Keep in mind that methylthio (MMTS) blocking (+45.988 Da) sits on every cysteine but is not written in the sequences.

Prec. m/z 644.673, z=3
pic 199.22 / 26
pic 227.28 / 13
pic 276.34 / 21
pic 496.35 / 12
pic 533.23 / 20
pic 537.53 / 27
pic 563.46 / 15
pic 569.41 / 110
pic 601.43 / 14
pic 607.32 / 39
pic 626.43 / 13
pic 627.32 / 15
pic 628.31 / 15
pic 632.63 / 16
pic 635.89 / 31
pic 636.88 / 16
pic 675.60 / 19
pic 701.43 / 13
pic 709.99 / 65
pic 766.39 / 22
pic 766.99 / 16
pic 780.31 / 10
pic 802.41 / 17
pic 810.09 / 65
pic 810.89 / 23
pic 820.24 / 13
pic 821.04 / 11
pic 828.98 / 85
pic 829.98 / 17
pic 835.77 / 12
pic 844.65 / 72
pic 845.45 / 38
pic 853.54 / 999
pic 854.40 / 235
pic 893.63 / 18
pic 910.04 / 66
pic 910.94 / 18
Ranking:
  IISSIEQKEENKGAEEK (confidence 90%)
Modifications: none | Explained intensity: 70% | Measured neutral mass: 1930.997 Da
Labelled peaks: y2 276.34, y12++ 709.99, y13++ 766.39, y14++ 810.09, y15++ 853.54, y15+++ 569.41, y16++ 910.04, y16+++ 607.32, b15++ 828.98, y15-H2O++ 844.65, a2 199.22

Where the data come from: The sample was sourced from Bemisia tabaci. Adults ground in liquid nitrogen, TCA-acetone precipitation, urea solubilisation, DTT reduction, MMTS blocking, trypsin digestion, SPE desalting; nanoLC C18 on LTQ Orbitrap Velos, top-10 DDA, triplicate injections with blanks. The sample: material: whole adult insects; medium: cotton seedlings. Proteins were proteolysed with trypsin. The spectra were recorded on LTQ Orbitrap Velos. MS2 resolution: low (0.5 m/z tolerance).